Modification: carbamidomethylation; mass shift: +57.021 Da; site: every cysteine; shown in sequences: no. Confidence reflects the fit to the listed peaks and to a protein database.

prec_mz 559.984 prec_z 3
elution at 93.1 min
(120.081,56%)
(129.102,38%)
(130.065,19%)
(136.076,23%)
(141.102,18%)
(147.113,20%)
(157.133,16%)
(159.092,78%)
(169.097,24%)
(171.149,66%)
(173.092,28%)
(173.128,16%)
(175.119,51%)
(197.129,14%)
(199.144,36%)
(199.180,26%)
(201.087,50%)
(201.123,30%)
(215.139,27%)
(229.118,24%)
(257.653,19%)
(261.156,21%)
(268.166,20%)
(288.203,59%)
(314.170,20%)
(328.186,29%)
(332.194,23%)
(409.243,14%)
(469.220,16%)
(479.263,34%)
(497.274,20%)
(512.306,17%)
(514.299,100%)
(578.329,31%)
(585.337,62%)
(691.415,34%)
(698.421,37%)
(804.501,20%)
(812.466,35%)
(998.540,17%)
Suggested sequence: VVEIAPAWNLAPELR - 0.99
Mods: none | Formula: C78H124N20O21 | Explained intensity: 59% | Backbone bonds with an ion: 10 of 14 | Protein match: Pyruvate carboxylase (PANT1444_LOCUS3709, A0A7S0HFK9) | Residues: 273-287 | Precursor neutral mass: 1676.930 Da | Residues the ladder does not order: I4-A5, P6-A7, P12-E13
Peak labels:
internal AP-CO: 141.10
W immonium: 159.09
internal AP: 169.10
a(2): 171.15
y(1): 175.12
b(2): 199.14
internal VE-CO: 201.12
internal VE: 229.12
y(4)²⁺: 257.65
y(2): 288.20
internal EIA: 314.17
b(3): 328.19
internal PAWN: 469.22
y(4)-NH3: 497.27
b(5): 512.31
y(4): 514.30
y(5): 585.34
y(6): 698.42
y(7): 812.47
y(8): 998.54

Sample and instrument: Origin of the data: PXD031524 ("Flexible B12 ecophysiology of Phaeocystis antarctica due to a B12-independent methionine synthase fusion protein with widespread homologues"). The sample under study is from Phaeocystis antarctica. Digest: trypsin. Instrument: Q Exactive.